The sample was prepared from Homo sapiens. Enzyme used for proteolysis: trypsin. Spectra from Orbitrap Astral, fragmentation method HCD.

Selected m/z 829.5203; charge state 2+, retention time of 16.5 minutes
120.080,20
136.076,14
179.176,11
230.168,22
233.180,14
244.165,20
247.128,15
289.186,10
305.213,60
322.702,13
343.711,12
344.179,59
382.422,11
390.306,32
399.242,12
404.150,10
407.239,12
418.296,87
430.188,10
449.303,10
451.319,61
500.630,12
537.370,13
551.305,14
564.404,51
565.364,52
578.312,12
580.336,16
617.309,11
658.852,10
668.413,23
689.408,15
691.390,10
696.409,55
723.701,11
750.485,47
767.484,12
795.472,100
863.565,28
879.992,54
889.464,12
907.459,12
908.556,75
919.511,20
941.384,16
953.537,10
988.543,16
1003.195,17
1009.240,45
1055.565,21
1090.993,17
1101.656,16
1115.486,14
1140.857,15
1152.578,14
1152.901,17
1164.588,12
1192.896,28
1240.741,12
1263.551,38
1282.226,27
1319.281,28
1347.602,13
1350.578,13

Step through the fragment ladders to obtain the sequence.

With a charge of 2+, the precursor at m/z 829.5203 amounts to 1657.026 Da as a neutral molecule.

y series from the C-terminal end, starting value H2O + H+ (19.018):
y1 451.319: +432.301 = K(+304.21)
y2 564.404: +113.085 = L/I
y3 750.485: +186.081 = W
y4 863.565: +113.080 = L/I
y 1240.741: +377.176 = a gap of unknown composition
The whole peptide (MH+) lies 417.29 above the last y ion, matching L/I with the terminal +304.21

b ladder, starting at 1.007 for a proton, read from the N-terminus:
b1 418.296: +417.289 = L/I with the terminal +304.21
b2 565.364: +147.068 = F
b3 696.409: +131.045 = M
b4 795.472: +99.063 = V
b5 908.556: +113.084 = L/I
Whole peptide (MH+, less water) minus the last b ion: 731.47 = a gap of unknown composition

This spectrum was matched to (+304.21)-LFMVLWLK(+304.21), which has a computed mass of 1657.029 Da. Telling L from I takes more than these masses.

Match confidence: secure
What each peak is: 120.080 [F immonium] | 305.213 [whole tag] | 390.306 [a(1)] | 418.296 [b(1)] | 451.319 [y(1)] | 537.370 [a(2)] | 564.404 [y(2)] | 565.364 [b(2)] | 668.413 [a(3)] | 696.409 [b(3)] | 750.485 [y(3)] | 767.484 [a(4)] | 795.472 [b(4)] | 863.565 [y(4)] | 908.556 [b(5)] | 1240.741 [y(7)]